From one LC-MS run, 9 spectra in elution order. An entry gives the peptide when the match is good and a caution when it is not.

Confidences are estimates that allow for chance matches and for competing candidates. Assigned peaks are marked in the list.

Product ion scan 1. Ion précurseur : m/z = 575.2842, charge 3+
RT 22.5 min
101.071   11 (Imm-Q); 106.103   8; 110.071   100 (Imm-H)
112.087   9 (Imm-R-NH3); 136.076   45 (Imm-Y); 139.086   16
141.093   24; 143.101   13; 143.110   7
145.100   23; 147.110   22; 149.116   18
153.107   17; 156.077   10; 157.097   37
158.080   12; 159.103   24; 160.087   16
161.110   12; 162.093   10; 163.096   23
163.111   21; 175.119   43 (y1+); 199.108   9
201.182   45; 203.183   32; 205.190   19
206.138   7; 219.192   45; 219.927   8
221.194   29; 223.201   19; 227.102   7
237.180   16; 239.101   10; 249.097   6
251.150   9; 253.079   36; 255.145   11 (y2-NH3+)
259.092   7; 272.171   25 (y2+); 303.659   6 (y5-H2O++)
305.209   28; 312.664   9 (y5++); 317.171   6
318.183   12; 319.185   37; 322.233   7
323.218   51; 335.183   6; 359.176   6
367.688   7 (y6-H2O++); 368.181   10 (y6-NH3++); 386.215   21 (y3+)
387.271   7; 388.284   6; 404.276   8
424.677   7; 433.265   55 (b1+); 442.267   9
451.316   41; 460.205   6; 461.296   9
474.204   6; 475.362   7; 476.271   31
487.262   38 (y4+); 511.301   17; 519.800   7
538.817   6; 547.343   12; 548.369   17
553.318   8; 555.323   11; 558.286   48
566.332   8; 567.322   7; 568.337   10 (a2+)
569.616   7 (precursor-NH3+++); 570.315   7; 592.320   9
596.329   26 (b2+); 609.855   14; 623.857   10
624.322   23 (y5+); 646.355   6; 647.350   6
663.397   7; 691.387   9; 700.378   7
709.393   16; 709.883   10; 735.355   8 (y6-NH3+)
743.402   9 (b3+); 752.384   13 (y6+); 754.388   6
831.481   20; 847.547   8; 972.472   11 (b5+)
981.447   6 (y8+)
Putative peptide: (itraq8)-QYFNDQHTNPR (prob. 99%)

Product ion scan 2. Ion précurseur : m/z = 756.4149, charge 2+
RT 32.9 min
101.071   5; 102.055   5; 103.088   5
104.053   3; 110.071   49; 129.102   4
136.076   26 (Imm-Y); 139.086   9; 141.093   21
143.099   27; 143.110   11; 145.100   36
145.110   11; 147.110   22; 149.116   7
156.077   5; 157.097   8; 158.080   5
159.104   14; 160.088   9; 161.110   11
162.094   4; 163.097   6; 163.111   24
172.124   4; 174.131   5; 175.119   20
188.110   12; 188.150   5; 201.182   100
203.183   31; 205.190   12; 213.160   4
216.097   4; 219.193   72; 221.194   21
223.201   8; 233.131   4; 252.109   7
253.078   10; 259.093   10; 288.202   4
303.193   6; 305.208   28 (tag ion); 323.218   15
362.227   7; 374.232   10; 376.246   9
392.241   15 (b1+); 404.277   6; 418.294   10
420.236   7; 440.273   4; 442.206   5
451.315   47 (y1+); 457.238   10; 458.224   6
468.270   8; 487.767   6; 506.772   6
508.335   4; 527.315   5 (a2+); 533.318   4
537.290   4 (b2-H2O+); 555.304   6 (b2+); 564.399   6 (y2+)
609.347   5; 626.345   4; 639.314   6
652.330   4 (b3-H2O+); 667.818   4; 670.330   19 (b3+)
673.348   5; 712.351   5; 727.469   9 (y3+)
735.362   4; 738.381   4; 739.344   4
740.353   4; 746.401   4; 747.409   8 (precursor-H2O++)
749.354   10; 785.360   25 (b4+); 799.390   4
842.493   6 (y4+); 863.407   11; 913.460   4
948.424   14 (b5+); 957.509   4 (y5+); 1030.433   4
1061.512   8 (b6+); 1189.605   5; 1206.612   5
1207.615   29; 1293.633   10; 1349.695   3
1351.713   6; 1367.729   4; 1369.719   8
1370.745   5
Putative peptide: (itraq8)-SYDDYLK(itraq8) (prob. 99%)

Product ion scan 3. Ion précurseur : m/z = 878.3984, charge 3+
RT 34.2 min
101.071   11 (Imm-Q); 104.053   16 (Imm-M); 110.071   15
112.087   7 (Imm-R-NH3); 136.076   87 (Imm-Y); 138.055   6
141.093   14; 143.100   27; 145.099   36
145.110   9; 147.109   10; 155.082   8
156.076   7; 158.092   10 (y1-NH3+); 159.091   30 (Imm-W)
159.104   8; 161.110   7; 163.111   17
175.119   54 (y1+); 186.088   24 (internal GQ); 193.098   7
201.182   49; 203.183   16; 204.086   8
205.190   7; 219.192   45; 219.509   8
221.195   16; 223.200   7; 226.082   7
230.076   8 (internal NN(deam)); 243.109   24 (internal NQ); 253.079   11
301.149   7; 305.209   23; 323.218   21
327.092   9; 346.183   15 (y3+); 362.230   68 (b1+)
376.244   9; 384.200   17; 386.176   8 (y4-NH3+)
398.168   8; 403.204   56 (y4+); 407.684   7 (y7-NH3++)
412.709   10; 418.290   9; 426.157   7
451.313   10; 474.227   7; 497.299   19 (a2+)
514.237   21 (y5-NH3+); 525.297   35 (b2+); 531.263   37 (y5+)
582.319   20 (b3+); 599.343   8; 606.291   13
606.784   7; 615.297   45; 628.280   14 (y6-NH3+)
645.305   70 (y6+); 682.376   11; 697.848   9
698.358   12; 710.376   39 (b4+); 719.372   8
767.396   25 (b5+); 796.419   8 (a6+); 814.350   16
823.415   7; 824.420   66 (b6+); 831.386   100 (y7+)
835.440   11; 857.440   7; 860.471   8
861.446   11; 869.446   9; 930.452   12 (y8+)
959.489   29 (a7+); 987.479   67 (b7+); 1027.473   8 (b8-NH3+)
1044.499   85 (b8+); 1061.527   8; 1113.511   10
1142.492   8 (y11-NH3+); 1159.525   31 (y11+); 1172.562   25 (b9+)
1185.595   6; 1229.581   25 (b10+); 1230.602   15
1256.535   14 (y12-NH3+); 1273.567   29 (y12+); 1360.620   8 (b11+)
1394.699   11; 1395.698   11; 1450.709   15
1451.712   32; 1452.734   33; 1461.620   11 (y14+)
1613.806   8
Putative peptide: (itraq8)-GYGQGGYGQGMNN(deam)GGVWNQGGNR (prob. 90%)

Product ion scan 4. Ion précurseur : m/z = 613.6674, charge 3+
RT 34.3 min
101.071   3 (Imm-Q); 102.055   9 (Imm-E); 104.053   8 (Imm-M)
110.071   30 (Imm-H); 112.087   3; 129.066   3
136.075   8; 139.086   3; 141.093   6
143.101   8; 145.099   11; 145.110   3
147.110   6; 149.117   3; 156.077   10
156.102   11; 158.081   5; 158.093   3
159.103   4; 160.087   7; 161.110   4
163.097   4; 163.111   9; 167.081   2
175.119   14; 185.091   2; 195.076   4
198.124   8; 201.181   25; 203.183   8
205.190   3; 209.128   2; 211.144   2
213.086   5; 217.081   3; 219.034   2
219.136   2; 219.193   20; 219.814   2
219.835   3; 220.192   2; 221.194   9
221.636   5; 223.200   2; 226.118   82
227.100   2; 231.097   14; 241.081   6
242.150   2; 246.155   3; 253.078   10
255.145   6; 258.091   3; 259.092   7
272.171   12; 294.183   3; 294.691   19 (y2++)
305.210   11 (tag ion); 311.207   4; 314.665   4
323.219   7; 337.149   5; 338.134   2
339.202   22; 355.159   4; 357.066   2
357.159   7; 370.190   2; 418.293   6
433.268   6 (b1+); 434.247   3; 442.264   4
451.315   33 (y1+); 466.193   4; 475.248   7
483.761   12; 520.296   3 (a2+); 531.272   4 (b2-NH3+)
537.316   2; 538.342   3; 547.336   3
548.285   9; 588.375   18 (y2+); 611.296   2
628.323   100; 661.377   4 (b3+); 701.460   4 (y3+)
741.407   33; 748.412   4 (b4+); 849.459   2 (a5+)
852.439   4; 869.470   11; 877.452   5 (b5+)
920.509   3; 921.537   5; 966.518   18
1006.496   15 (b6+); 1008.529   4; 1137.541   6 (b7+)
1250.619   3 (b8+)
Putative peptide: (itraq8)-QDISEEMLHK(itraq8) as its M+1 isotope (prob. 99%)

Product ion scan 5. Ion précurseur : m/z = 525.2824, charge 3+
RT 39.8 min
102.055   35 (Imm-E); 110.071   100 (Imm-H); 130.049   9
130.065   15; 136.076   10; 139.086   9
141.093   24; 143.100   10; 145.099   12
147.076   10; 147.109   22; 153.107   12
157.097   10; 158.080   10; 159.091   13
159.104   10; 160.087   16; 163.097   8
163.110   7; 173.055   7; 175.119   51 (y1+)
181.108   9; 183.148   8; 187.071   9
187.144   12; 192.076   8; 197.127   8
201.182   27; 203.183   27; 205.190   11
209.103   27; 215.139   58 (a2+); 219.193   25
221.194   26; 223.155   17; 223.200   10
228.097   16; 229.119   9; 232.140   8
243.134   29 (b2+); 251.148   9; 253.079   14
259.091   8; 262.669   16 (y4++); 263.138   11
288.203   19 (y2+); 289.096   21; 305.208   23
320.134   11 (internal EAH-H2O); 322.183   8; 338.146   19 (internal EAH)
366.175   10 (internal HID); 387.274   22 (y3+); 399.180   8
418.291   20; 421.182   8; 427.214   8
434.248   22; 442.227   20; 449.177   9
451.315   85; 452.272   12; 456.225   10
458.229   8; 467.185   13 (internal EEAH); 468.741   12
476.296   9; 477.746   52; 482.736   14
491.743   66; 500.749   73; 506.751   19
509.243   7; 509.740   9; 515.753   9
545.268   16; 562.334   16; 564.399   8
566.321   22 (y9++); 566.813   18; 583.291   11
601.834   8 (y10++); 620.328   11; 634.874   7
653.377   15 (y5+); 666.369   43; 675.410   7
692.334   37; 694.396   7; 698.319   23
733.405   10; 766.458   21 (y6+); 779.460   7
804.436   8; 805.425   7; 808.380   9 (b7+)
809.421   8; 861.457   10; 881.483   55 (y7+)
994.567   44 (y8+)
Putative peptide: LEEAHIDLEHVLR (prob. 99%)

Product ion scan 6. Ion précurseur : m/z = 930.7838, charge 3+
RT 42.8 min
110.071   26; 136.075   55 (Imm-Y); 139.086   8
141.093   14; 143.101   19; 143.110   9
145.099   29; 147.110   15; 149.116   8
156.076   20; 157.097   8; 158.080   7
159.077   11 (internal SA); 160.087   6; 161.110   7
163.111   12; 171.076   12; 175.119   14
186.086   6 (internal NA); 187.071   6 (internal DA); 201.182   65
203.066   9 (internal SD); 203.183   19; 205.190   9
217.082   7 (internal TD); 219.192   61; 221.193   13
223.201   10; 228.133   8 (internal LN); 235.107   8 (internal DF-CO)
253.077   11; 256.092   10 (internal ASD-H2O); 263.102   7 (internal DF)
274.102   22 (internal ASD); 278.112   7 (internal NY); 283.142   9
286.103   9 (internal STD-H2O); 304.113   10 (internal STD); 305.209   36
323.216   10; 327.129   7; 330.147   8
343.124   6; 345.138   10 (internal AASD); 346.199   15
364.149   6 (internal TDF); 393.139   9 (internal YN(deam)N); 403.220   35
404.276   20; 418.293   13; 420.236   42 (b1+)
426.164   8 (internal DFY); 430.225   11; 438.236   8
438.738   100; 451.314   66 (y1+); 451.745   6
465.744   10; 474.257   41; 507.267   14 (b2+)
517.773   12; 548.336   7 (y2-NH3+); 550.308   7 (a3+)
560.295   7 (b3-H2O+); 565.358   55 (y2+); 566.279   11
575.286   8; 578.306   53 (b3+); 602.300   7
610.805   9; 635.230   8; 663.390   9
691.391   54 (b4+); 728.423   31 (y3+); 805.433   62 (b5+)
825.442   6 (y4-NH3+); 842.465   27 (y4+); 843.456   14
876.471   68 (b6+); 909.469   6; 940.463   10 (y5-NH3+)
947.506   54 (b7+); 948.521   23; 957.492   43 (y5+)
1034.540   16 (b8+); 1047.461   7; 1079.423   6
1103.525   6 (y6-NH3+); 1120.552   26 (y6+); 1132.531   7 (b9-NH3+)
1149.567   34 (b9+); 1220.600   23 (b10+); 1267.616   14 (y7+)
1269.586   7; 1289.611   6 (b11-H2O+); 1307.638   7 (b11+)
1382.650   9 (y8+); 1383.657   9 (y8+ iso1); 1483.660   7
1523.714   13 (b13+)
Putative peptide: (itraq8)-DSALNAASDASTDFYN(deam)NYNK(itraq8) (prob. 80%) or (itraq8)-DSALNAASDASTDFYNN(deam)YNK(itraq8) (prob. 20%)

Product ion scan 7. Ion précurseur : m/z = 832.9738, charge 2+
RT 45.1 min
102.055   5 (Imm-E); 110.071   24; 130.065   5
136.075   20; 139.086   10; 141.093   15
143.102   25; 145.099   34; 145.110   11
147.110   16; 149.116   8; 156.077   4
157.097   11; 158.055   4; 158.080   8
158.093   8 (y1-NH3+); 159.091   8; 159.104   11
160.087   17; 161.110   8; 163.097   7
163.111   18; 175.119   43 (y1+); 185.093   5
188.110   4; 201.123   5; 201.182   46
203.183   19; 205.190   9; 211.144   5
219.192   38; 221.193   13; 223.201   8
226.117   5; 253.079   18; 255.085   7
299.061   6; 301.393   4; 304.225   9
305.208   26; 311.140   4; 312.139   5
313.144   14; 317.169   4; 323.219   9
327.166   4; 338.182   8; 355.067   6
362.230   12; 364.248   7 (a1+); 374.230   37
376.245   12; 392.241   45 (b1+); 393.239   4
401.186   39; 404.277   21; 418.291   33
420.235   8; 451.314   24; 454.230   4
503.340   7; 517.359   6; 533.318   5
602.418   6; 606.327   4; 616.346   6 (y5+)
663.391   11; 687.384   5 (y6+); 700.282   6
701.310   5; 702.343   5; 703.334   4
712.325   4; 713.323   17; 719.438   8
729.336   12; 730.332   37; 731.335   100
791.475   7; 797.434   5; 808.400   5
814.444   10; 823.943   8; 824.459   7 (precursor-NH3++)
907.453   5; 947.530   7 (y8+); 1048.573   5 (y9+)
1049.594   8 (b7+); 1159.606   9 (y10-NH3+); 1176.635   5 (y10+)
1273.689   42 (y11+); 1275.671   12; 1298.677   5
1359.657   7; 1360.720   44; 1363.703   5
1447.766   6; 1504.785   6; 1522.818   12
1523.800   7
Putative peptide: (itraq8)-SPQTLFALEQAR (prob. 80%)

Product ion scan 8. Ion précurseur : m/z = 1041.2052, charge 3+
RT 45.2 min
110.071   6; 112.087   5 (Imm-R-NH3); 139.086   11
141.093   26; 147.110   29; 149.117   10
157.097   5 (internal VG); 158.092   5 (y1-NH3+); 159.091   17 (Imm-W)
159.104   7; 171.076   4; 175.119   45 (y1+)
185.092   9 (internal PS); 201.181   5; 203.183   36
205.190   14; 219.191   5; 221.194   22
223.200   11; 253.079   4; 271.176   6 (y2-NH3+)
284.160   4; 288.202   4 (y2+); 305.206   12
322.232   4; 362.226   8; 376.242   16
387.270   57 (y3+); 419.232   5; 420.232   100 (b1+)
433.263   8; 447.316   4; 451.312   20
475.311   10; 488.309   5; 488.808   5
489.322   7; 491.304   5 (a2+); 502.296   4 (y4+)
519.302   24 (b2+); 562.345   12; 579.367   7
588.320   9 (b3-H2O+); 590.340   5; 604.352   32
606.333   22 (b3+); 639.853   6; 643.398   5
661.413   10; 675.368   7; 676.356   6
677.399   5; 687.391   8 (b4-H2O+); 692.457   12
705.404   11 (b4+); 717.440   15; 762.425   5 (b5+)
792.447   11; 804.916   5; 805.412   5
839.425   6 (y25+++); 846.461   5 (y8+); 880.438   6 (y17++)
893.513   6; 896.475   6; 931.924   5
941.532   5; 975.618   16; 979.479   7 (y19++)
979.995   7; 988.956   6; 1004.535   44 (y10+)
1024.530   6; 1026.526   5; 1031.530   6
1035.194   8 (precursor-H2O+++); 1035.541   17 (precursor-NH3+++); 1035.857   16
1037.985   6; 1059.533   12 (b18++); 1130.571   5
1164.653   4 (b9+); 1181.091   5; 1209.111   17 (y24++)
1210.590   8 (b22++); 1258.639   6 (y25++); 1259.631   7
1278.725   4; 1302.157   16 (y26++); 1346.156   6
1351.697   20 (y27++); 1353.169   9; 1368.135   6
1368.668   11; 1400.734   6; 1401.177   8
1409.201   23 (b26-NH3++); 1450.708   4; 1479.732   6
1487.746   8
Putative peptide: (itraq8)-DVSVGTTVTPTGWGRPSDSASGISDVLR (prob. 99%)

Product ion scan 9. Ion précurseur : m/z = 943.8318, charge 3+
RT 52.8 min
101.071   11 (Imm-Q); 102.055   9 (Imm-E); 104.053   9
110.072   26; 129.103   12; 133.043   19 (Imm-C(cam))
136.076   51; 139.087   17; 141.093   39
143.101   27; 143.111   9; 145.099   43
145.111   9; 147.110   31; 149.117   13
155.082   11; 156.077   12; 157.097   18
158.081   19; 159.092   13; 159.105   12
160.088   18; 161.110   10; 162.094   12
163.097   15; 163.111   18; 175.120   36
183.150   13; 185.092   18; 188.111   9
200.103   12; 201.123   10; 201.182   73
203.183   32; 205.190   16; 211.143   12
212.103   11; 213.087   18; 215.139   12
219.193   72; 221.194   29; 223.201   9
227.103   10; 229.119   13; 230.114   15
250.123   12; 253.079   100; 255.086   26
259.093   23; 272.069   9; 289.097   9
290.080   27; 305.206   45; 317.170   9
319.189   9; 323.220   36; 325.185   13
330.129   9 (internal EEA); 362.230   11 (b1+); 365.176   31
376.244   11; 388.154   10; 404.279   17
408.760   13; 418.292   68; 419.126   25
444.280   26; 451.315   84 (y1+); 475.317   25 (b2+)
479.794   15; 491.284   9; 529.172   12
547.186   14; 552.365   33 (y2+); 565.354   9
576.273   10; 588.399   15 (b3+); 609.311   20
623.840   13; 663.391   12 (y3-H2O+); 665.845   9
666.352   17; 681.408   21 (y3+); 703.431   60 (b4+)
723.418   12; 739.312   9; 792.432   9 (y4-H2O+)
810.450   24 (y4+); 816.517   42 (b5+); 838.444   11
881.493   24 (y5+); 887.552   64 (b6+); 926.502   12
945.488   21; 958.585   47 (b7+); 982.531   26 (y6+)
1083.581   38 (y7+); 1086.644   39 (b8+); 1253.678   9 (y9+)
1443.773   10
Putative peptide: (itraq8)-GILDIAAQC(cam)EEAGLTTAEETK(itraq8) as its M+1 isotope (prob. 99%)

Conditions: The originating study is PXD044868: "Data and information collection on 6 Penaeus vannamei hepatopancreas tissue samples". The sample was taken from Penaeus vannamei. Sample details: material: hepatopancreas; treatment: white spot syndrome virus infection; time: 12 h post infection. Enzymatic digestion was performed using trypsin. MS used: Q Exactive HF.